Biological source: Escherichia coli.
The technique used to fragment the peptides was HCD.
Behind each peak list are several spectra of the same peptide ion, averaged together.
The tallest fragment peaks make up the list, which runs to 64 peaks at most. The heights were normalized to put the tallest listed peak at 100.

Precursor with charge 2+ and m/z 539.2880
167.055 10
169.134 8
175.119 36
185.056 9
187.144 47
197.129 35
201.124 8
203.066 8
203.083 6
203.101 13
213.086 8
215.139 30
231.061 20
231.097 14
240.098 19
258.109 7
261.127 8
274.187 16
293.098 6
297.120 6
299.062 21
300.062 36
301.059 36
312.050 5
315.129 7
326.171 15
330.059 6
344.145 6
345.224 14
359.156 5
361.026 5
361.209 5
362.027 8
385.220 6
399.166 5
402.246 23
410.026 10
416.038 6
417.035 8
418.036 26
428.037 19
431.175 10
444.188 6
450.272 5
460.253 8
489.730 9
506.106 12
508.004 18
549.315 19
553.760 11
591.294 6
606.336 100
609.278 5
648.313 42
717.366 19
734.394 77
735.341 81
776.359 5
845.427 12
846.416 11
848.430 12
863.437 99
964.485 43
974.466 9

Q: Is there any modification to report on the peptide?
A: Nope.

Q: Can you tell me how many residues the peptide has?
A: It contains 9 residues.

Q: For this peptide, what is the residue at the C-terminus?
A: Arginine [R].

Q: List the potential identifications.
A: LTEQGFQVR
Match confidence: near certain, 99%

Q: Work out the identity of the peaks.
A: 175.119 [y1], 187.144 [a2], 197.129 [b2-H2O], 203.101 [TE-CO internal], 213.086 [TE-H2O internal], 215.139 [b2], 231.097 [TE internal], 240.098 [EQ-H2O internal], 258.109 [EQ internal], 274.187 [y2], 297.120 [EQG-H2O internal], 315.129 [EQG internal], 326.171 [b3-H2O], 359.156 [TEQ internal], 385.220 [y3-NH3], 402.246 [y3], 549.315 [y4], 606.336 [y5], 717.366 [y6-NH3], 734.394 [y6], 845.427 [y7-H2O], 846.416 [y7-NH3], 863.437 [y7], 964.485 [y8]